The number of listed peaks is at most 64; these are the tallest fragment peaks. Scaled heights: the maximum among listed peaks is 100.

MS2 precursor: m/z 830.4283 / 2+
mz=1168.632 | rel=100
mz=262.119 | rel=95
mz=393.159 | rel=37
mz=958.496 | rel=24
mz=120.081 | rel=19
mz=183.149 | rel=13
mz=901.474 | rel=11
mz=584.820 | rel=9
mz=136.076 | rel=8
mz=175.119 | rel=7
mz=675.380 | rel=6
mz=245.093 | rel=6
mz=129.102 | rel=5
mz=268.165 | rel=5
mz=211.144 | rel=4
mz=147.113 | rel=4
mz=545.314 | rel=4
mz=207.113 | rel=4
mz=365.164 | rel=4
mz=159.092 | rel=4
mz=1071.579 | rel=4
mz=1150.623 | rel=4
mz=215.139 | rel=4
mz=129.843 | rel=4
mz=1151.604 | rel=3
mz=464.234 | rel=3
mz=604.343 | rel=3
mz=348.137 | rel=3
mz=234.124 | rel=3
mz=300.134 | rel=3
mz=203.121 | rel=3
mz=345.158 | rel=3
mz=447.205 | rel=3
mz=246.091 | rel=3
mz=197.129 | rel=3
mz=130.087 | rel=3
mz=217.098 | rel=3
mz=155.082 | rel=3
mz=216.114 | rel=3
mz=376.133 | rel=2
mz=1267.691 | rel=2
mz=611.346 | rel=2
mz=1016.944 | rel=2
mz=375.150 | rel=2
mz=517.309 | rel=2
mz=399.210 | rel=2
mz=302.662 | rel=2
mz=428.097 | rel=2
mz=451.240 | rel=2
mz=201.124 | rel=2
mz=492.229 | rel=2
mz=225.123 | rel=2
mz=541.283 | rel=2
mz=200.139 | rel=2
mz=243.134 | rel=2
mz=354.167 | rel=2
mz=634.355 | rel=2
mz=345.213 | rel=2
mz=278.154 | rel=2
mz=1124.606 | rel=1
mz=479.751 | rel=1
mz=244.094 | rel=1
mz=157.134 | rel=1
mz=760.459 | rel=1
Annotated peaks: y1 +R at 175.119, y5 at 517.309, y6 +S at 604.343, y7 +A at 675.380, y9 +PE at 901.474, y9²⁺ at 451.240, y10 +G at 958.496, y10²⁺ at 479.751, y11 +I at 1071.579, y12 +P at 1168.632, y12²⁺ at 584.820, y13 +V at 1267.691, y13²⁺ at 634.355, b2 +FN at 262.119, b3 +M at 393.159, b4 +V at 492.229, y12-H2O at 1150.623, y12-NH3 at 1151.604, b2-NH3 at 245.093, b3-H2O at 375.150, b3-NH3 at 376.133, a2 at 234.124, a3 at 365.164, a4 at 464.234, internal GP at 155.082, internal PI-CO at 183.149, internal VP at 197.129, internal PI at 211.144, internal TI at 215.139, internal NM at 246.091, internal PIG at 268.165, internal NMV at 345.158, imm(F) at 120.081
Rank 1: FNMVPIGPEASGATIR
Reliability: almost certain, 99%
Modifications: none | Elemental formula: C73H118N20O22S | Monoisotopic mass: 1658.8450 Da | Share of listed intensity explained: 82% | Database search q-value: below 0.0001 | Protein's organism: Echinococcus multilocularis | Order not fixed by the main ion series: F1-N2, P8-E9, G12-I15

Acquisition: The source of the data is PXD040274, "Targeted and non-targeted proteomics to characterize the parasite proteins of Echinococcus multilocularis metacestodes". The analysed material came from Echinococcus multilocularis. Sample conditions: material: metacestode vesicle tissue; method: nanoLC C18, Q Exactive, data-dependent label-free. The proteins were cleaved with trypsin. Method used for fragmentation: HCD.